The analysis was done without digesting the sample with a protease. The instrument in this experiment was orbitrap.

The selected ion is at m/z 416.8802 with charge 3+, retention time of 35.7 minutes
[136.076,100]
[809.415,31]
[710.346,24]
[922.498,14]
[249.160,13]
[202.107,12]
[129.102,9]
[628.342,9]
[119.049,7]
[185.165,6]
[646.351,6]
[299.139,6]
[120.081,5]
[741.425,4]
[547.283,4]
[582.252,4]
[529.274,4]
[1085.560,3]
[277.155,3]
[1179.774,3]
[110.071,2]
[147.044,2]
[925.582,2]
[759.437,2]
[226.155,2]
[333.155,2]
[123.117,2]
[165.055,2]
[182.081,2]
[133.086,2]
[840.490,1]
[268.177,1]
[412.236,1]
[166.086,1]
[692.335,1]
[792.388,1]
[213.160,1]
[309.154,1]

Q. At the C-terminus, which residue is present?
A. Residue: tyrosine (Y).

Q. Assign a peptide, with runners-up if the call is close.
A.
* YYLVKREDY | 0.99

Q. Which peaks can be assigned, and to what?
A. 136.08 immonium Y; 182.08 y(1); 185.17 int(LV-CO); 213.16 int(LV); 249.16 int(YL-CO); 277.16 int(YL); 299.14 a(2); 529.27 int(KRED); 582.25 y(4); 692.34 y(5)-H2O; 710.35 y(5); 792.39 y(6)-NH3; 809.42 y(6); 922.50 y(7); 1085.56 y(8)